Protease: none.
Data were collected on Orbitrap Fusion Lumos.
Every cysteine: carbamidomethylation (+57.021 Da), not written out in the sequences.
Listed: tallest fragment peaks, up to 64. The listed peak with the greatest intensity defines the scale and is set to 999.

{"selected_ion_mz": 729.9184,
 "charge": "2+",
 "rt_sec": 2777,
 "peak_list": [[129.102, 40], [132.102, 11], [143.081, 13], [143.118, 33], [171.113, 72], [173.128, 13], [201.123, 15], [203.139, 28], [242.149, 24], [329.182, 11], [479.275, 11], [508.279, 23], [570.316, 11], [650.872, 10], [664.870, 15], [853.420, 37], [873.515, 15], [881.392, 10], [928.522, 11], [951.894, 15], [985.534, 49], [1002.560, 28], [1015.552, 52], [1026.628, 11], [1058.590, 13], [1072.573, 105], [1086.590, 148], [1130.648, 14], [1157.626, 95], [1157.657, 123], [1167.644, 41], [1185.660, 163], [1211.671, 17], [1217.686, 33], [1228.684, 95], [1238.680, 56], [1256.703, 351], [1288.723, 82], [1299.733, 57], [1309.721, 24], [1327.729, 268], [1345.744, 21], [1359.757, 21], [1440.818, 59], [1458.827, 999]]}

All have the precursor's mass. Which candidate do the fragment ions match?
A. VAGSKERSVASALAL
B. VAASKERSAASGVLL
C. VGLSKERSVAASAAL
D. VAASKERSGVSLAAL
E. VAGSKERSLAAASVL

D - VAASKERSGVSLAAL. How many b and y ions does each candidate match? 9 for A, 11 for B, 6 for C, 16 for D and 7 for E.

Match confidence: 0.99
Matched peaks:
132.10 y(1)
203.14 y(2)
873.52 y(9)
1002.56 y(10)
1130.65 y(11)
1217.69 y(12)
1288.72 y(13)
1359.76 y(14)
171.11 b(2)
242.15 b(3)
329.18 b(4)
985.53 b(10)
1072.57 b(11)
1185.66 b(12)
1256.70 b(13)
1327.73 b(14)
1167.64 b(12)-H2O
1238.68 b(13)-H2O
1309.72 b(14)-H2O
143.12 a(2)
1157.66 a(12)
1299.73 a(14)
1458.83 p
143.08 int. AA
173.13 int. SL-CO
201.12 int. SL